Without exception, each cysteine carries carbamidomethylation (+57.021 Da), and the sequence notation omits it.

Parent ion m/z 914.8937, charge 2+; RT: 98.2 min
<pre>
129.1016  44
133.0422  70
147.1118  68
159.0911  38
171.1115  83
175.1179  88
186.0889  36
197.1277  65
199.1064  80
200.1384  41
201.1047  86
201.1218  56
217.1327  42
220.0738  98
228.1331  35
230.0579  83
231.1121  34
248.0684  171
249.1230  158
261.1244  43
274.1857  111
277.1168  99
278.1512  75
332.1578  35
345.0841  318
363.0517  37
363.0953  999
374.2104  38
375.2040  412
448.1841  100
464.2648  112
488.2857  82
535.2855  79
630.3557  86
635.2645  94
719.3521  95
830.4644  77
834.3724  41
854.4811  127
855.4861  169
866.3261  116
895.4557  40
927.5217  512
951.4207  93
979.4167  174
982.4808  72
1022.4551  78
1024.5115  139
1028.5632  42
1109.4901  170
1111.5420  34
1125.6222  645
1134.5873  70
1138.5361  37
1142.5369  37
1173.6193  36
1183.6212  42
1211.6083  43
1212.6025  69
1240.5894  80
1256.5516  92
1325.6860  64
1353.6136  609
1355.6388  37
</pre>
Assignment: CSDLPFSSTDCALPMK
How sure: secure, 99%
Runners-up: none in contention
Calculated monoisotopic mass: 1827.7841 Da
Share of listed intensity explained: 46%
Backbone bonds with an ion: 12 of 15
Observed mass: 1827.773 Da
Residues whose order the peaks leave open: C1-S2, S8-T9, C11-A12
Identified fragments: 129.1016: y1-H2O | 133.0422: a1 | 147.1118: y1 | 220.0738: a2 | 230.0579: b2-H2O | 248.0684: b2 | 261.1244: y2-NH3 | 278.1512: y2 | 332.1578: internal PFS | 345.0841: b3-H2O | 363.0953: b3 | 375.2040: y3 | 488.2857: y4 | 635.2645: internal PFSSTD | 719.3521: y6 | 834.3724: y7 | 1022.4551: y9 | 1109.4901: y10 | 1256.5516: y11 | 1353.6136: y12
Looks chimeric with: EFTPPPDKGGVFENTPTPSLQVEVR/3 at m/z 914.47, with 175.1179: y1 | 274.1857: y2 | 277.1168: b2 | 630.3557: y5 | 830.4644: y7 | 927.5217: y8 | 1028.5632: y9 | 1125.6222: y10

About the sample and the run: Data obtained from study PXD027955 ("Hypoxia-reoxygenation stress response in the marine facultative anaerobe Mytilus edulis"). Sample from Mytilus edulis. Digestive gland mitochondria; Pro-Q Diamond phosphoprotein enrichment; short SDS-PAGE, in-gel reduction, alkylation, trypsin digestion, StageTip cleanup; nano-LC reversed phase ESI-MS/MS on Q Exactive Plus, label-free. Digestion enzyme: trypsin.